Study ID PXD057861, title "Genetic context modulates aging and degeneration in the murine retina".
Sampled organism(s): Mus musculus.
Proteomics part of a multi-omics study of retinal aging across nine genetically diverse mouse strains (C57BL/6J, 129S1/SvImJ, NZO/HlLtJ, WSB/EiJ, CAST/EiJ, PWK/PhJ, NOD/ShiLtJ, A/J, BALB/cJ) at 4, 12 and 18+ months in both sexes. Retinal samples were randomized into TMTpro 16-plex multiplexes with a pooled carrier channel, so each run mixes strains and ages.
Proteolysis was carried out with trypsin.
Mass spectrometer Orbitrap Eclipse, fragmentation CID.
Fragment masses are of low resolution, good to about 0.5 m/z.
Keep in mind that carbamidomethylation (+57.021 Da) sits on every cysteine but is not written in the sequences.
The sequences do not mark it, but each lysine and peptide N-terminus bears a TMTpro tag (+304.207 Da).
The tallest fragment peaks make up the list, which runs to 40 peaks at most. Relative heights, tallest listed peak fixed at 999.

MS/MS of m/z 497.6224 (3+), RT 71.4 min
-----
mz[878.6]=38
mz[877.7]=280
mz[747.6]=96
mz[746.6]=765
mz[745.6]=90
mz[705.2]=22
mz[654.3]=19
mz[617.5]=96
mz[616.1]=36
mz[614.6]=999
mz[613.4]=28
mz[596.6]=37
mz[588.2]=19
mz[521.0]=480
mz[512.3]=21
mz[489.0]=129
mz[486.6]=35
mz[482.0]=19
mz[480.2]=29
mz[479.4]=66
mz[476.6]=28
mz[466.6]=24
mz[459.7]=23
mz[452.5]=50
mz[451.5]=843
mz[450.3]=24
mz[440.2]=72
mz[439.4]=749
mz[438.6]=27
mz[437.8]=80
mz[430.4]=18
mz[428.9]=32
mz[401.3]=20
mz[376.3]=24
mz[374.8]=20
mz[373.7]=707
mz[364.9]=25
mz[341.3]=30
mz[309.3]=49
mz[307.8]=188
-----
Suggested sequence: ALQEMYK
Match probability: 99%
Monoisotopic mass: 1489.8460 Da
Precursor error: -0.4 ppm
Share of listed intensity explained: 87%
Measured neutral mass: 1489.845 Da
Cleavage: one end was not made by the enzyme
Order not shown by the fragments: L2-Q3
Marked peaks: y1 = 451.5, y2 = 614.6, y2++ = 307.8, y3 = 745.6, y4++ = 437.8, b1 = 376.3, b3 = 617.5, b4 = 746.6, b4++ = 373.7, b5 = 877.7, b5++ = 439.4, b6++ = 521.0, y1 isotope = 452.5, b4 isotope = 747.6, b5 isotope = 878.6